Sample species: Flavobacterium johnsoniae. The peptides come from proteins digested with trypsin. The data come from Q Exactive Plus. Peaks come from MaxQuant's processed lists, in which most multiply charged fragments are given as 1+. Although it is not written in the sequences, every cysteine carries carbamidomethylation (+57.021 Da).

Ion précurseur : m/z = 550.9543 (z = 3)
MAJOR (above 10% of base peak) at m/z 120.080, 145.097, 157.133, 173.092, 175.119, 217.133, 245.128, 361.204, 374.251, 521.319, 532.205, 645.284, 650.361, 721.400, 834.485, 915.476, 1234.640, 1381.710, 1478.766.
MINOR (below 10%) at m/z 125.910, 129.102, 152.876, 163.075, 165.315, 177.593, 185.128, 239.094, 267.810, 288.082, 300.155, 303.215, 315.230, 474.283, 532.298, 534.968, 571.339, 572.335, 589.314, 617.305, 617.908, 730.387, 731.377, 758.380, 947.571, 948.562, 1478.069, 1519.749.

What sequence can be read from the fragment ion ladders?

The precursor at m/z 550.9543 with charge 3+ has a neutral mass of 1649.841 Da.

Beginning at water plus a proton (19.018), read the y ions from the C-terminus:
y1 175.119: +156.101 = R
y2 303.215: +128.096 = K
y3 374.251: +71.036 = A
y4 521.319: +147.068 = F
y5 650.361: +129.042 = E
y6 721.400: +71.039 = A
y7 834.485: +113.085 = L/I
y8 947.571: +113.086 = L/I
y? 1234.640: +287.069 = an unresolved gap
y? 1381.710: +147.070 = F
y? 1478.766: +97.056 = P
Delta (MH+ - last y): 172.08 = a gap that fits A + T (order open)

Combined: <172.08>PF<287.069>LLAEFAKR. These steps give only the mass of each gap. L stands for leucine or isoleucine, which have the same mass.

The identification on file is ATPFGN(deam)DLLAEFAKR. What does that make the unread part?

172.08: AT, 172.085 by calculation
287.069: GN(deam)D, 287.075 by calculation
Calculated mass 1649.841 Da; observed 1649.841 Da.

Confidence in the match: 0.90
Ion assignments: 175.12 y1; 303.22 y2; 374.25 y3; 521.32 y4; 650.36 y5; 721.40 y6; 361.20 y6(2+); 834.49 y7; 947.57 y8; 474.28 y8(2+); 589.31 y10(2+); 1234.64 y11; 1381.71 y12; 1478.77 y13; 173.09 b2; 731.38 y13-NH3(2+); 145.10 a2; 157.13 LA-CO internal; 185.13 LA internal; 217.13 PF-CO internal; 245.13 PF internal; 288.08 GN(deam)D internal; 532.21 PFGN(deam)D internal; 645.28 PFGN(deam)DL internal; 120.08 imm. F